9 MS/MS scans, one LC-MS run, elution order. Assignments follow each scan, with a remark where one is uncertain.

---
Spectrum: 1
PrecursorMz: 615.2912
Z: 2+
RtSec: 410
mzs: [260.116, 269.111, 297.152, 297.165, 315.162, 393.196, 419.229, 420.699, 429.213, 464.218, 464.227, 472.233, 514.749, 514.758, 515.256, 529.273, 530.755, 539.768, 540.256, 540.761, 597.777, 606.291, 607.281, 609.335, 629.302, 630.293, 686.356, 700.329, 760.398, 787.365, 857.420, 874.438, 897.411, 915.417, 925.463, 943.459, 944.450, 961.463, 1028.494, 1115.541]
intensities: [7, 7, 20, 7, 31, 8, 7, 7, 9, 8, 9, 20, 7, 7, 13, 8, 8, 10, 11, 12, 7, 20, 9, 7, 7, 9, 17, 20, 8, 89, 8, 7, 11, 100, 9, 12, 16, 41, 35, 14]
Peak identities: 269.111 = y2; 297.152 = b3-H2O; 315.162 = b3; 429.213 = b8-NH3²⁺; 472.233 = b9-H2O²⁺; 514.758 = y9²⁺; 606.291 = precursor-H2O²⁺; 686.356 = b6; 700.329 = y6; 787.365 = y7; 857.420 = b8-NH3; 874.438 = b8; 897.411 = y8-H2O; 915.417 = y8; 943.459 = b9-H2O; 944.450 = b9-NH3; 961.463 = b9; 1028.494 = y9; 1115.541 = y10
Likeliest peptide: NSIQSRTSSYS
Estimated probability: 0.99
Mods: none; Protein's organism: Mus musculus

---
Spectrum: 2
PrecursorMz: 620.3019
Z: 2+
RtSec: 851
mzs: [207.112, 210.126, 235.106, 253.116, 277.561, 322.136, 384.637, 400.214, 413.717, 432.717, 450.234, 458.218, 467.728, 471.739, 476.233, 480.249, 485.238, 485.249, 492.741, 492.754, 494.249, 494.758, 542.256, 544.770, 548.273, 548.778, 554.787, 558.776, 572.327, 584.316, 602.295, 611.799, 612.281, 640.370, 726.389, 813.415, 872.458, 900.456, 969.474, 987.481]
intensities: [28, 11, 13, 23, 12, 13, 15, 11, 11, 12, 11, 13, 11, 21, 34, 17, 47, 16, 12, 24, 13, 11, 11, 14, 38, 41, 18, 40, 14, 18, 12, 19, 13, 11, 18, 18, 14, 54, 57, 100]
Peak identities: 235.106 = y2-H2O; 253.116 = y2; 322.136 = y3-H2O; 485.238 = b11-H2O²⁺; 494.249 = b11²⁺; 548.273 = y11²⁺; 548.778 = y11²⁺ 13C; 558.776 = b12-H2O²⁺; 611.799 = precursor-NH3²⁺; 726.389 = b8; 813.415 = b9; 872.458 = a10; 900.456 = b10; 969.474 = b11-H2O; 987.481 = b11
Likeliest peptide: SGPGARISSSSFS
Estimated probability: 0.90
Mods: none; Protein's organism: Mus musculus

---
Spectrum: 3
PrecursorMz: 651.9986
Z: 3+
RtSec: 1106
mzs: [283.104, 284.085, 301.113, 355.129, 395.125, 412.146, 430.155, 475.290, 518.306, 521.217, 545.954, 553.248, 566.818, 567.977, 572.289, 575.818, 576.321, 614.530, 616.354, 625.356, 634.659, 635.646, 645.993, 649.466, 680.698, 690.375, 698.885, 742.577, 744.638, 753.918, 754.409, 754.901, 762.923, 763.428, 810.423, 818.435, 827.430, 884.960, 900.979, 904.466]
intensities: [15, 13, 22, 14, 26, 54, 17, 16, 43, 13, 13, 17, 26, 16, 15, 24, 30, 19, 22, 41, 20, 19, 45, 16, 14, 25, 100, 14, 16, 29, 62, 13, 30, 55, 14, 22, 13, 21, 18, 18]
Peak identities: 283.104 = b3-H2O; 284.085 = b3-NH3; 301.113 = b3; 412.146 = b4-H2O; 430.155 = b4; 518.306 = y9²⁺; 566.818 = y10-H2O²⁺; 575.818 = y10²⁺; 576.321 = y10²⁺ 13C; 616.354 = y11-H2O²⁺; 625.356 = y11²⁺; 645.993 = precursor-H2O³⁺; 690.375 = y12-NH3²⁺; 698.885 = y12²⁺; 753.918 = y13-H2O²⁺; 754.409 = y13-NH3²⁺; 762.923 = y13²⁺; 763.428 = y13²⁺ 13C; 818.435 = y14-H2O²⁺; 827.430 = y14²⁺; 904.466 = y16-NH3²⁺
Likeliest peptide: EGNEQFVDSAKIIRHPN
Estimated probability: 0.90
Mods: none; Protein's organism: Mus musculus

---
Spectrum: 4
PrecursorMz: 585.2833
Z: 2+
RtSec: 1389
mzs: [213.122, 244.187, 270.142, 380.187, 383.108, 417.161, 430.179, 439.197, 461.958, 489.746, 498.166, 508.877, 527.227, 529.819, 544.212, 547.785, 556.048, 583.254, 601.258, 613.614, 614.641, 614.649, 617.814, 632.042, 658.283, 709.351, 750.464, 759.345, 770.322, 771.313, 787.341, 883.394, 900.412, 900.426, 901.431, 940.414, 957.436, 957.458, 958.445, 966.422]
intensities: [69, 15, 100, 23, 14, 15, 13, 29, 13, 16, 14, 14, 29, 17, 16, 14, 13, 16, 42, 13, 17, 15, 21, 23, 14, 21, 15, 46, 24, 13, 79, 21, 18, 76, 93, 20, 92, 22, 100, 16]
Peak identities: 213.122 = y2; 270.142 = y3; 544.212 = int. QNDW; 583.254 = b5-H2O; 601.258 = b5; 759.345 = a6; 770.322 = b6-NH3; 787.341 = b6; 883.394 = b7-NH3; 900.426 = b7; 940.414 = b8-NH3; 957.436 = b8; 958.445 = b8 13C
Likeliest peptide: KDQNDWIGPP
Estimated probability: 0.90
Mods: none

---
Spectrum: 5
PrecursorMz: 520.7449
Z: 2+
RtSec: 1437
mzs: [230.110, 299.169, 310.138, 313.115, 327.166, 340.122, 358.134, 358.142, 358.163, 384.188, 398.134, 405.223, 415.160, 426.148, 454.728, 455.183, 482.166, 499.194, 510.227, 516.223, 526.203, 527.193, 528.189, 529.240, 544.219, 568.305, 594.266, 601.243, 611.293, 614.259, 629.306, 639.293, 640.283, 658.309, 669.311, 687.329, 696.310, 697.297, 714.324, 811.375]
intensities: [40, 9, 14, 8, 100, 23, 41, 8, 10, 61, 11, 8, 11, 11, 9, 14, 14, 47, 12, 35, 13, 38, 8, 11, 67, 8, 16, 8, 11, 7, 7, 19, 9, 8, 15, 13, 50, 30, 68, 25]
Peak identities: 230.110 = y2; 310.138 = y3-NH3; 327.166 = y3; 340.122 = b3-H2O; 358.134 = b3; 384.188 = y4; 516.223 = a4; 526.203 = b4-H2O; 527.193 = b4-NH3; 529.240 = int. NDWI; 544.219 = b4; 639.293 = b5-H2O; 640.283 = b5-NH3; 696.310 = b6-H2O; 697.297 = b6-NH3; 714.324 = b6; 811.375 = b7
Likeliest peptide: QNDWIGPPN
Estimated probability: 0.99
Mods: none

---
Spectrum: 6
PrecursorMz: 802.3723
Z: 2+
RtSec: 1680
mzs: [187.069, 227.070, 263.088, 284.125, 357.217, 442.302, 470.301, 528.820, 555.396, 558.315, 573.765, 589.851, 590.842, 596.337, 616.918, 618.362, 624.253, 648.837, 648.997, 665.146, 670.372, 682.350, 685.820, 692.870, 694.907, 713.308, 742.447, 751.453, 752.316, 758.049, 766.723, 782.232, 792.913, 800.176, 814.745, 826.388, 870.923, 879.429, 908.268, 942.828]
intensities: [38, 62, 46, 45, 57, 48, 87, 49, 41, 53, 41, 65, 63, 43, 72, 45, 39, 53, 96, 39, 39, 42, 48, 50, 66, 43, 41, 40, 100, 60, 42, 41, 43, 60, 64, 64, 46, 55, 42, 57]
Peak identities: 263.088 = y2; 357.217 = b4; 442.302 = a5; 470.301 = b5
Likeliest peptide: AATLLLQGEEEGEED
Estimated probability: 0.60

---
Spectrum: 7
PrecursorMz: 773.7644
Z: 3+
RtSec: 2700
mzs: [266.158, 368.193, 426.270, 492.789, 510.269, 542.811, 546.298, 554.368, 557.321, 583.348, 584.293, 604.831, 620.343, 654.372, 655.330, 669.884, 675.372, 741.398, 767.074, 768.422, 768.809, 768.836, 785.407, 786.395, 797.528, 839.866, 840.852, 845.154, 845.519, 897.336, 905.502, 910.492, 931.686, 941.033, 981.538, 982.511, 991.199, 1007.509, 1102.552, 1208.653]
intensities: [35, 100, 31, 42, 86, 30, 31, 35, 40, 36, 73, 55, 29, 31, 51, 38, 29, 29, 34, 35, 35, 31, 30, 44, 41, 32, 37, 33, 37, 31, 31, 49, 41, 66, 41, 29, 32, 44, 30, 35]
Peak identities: 368.193 = b4; 510.269 = b6; 584.293 = y4; 604.831 = y12²⁺; 620.343 = b13²⁺; 654.372 = y13²⁺; 655.330 = y5; 669.884 = b14²⁺; 768.422 = y6; 785.407 = b8; 905.502 = y17²⁺; 910.492 = y8; 941.033 = y18²⁺; 981.538 = y9; 1208.653 = y12
Likeliest peptide: PAAQAAFQKVVAGVAAALAHKYH
Estimated probability: 0.99
Mods: none; Protein's organism: Mus musculus

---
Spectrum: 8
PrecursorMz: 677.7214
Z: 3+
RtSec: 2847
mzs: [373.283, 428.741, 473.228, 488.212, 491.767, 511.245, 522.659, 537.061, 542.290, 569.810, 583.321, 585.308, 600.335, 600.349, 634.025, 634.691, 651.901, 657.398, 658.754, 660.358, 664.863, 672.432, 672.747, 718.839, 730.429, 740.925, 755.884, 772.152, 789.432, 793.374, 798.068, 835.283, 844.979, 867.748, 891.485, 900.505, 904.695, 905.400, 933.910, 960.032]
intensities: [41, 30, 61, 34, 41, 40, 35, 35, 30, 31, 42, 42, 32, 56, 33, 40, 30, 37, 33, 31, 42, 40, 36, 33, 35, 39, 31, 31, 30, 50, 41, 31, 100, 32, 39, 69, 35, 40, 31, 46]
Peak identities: 373.283 = y3; 600.349 = y10²⁺; 730.429 = y12²⁺; 844.979 = y14²⁺; 900.505 = y15-NH3²⁺
Likeliest peptide: LTQTQFLANHPFLFILK
Estimated probability: 0.90
Mods: none; Protein's organism: Mus musculus

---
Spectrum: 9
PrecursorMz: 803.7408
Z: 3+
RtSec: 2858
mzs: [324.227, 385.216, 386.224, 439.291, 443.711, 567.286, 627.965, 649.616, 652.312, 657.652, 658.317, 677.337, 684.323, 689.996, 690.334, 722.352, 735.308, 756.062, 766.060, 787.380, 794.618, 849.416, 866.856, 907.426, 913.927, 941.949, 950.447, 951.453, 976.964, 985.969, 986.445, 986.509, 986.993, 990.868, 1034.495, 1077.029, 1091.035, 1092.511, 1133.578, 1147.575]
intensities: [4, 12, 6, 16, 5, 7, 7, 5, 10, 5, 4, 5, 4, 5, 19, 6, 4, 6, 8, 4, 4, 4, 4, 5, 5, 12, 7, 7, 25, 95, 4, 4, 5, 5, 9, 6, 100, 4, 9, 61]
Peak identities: 324.227 = y3-H2O; 385.216 = b3; 439.291 = y4; 443.711 = b8²⁺; 684.323 = b6; 849.416 = b15²⁺; 941.949 = b17-NH3²⁺; 950.447 = b17²⁺; 976.964 = b18-H2O²⁺; 985.969 = b18²⁺; 1034.495 = b19²⁺; 1091.035 = b20²⁺; 1147.575 = b21²⁺
Likeliest peptide: RLDPSDAMFVDVIHTDSAPIIP
Estimated probability: 0.90
Mods: none; Protein's organism: Mus musculus

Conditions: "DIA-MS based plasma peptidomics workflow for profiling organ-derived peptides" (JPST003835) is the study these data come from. Sampled organism(s): Mus musculus. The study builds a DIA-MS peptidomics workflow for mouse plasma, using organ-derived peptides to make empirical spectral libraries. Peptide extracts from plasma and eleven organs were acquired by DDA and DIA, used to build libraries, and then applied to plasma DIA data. Sample conditions: material: pancreas; extract: endogenous peptide extract. Sample preparation did not include digestion with a protease. Instrument of acquisition: timsTOF HT.